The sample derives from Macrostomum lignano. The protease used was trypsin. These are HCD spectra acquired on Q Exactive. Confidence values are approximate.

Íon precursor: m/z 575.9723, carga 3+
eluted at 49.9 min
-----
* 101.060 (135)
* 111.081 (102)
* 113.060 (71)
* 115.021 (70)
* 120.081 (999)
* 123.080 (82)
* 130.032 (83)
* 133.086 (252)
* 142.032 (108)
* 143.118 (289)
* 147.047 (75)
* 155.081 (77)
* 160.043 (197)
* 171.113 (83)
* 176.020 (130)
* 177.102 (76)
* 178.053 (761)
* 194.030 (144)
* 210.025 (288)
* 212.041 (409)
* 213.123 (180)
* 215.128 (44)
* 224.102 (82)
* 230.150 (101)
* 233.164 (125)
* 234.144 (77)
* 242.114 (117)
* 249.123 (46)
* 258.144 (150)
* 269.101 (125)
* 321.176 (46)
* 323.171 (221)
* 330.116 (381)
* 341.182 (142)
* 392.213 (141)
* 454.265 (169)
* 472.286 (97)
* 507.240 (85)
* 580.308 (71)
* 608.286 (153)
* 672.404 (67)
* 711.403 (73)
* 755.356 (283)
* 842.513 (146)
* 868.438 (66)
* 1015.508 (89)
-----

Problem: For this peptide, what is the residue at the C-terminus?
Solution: Lysine (K)

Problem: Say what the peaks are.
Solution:
| m/z | ion |
|---|---|
| 120.081 | immonium F |
| 143.118 | a1 |
| 755.356 | y7 |
| 454.265 | internal-PGSVI |
| 608.286 | y6 |
| 258.144 | b2 |
| 341.182 | internal-PGSV |
| 392.213 | y4 |
| 242.114 | internal-SPG |
| 230.150 | a2 |
| 1015.508 | y9 |
| 507.240 | y5 |
| 171.113 | b1 |
| 224.102 | internal-SPG-H2O |
| 234.144 | y2 |
| 711.403 | b7 |
| 580.308 | b6-H2O |
| 868.438 | y8 |
| 321.176 | y3 |

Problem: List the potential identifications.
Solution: {"(+57.02)-LSPGSVIFLFTDASSK": "90%"}